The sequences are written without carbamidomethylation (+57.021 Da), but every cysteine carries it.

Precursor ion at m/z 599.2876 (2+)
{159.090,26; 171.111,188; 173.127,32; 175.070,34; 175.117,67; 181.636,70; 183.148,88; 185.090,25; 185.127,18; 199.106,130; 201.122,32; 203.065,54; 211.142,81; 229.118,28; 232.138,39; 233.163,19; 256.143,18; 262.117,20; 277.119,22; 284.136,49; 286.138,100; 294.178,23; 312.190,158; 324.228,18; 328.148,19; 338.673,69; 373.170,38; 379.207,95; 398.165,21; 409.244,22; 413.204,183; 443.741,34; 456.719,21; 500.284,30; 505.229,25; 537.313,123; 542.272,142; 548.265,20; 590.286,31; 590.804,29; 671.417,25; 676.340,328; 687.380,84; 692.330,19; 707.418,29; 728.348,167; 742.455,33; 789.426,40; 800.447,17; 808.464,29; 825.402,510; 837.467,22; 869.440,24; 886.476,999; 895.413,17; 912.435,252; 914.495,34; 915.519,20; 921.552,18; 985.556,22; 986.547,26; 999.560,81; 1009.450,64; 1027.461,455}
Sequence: GIDSPWYFGR
Confidence in the match: 99%
Precursor error: -0.7 ppm; Organism: Saccharomyces cerevisiae; Neutral mass: 1196.561 Da
Assigned peaks:
immonium W 159.090
b2 171.111
internal DS-CO 175.070
y1 175.117
internal SP 185.090
internal ID-CO 201.122
internal DS 203.065
internal ID 229.118
y2 232.138
internal PW-CO 256.143
internal PW 284.136
b3 286.138
b4 373.170
y3 379.207
y6++ 413.204
y7++ 456.719
y8-H2O++ 505.229
y4 542.272
precursor-H2O++ 590.286
y5 728.348
y6 825.402
y7-NH3 895.413
y7 912.435
y8-H2O 1009.450
y8 1027.461

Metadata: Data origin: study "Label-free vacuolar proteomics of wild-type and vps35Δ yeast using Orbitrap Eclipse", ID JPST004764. The sample derives from Saccharomyces cerevisiae. Experimental condition: strain: BY4741; material: isolated vacuoles; genotype: vps35 deletion; time: stationary phase. The enzyme used for digestion was trypsin. The instrument was Orbitrap Eclipse, and the fragmentation method was HCD.